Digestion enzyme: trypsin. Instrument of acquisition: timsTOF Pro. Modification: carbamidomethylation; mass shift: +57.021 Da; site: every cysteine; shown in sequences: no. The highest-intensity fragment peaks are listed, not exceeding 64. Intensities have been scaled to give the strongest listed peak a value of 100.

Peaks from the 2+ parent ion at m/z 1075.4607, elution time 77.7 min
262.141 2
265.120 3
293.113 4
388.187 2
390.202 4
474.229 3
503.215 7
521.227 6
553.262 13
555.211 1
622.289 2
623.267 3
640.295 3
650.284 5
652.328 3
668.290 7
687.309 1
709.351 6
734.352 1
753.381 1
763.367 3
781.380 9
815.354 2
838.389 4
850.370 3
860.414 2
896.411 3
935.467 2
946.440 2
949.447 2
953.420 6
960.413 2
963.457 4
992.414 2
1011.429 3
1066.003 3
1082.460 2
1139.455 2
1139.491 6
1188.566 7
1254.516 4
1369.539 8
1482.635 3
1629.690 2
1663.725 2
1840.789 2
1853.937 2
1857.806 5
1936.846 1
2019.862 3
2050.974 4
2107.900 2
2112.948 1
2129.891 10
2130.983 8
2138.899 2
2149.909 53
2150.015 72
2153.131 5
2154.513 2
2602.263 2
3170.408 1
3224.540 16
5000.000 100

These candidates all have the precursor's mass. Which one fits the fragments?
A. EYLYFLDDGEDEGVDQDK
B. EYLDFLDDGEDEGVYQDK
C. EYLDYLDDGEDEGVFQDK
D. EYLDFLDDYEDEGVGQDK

EYLDFLDDGEDEGVYQDK, choice B. The b and y ion matches total 4 for A, 21 for B, 7 for C and 15 for D.

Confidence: almost certain
Fragment ions: y2 (262.141); a2 (265.120); b2 (293.113); b3-H2O (388.187); y3 (390.202); b4-H2O (503.215); b4 (521.227); y4 (553.262); a5 (640.295); b5-H2O (650.284); y5 (652.328); b5 (668.290); y6 (709.351); a6 (753.381); b6-H2O (763.367); b6 (781.380); y14^2 (815.354); y7 (838.389); b7 (896.411); y8 (953.420); b8 (1011.429); y9 (1082.460); y10 (1139.491); y11 (1254.516); y12 (1369.539); y13 (1482.635); y14 (1629.690); y16-NH3 (1840.789); y16 (1857.806); precursor (2149.909)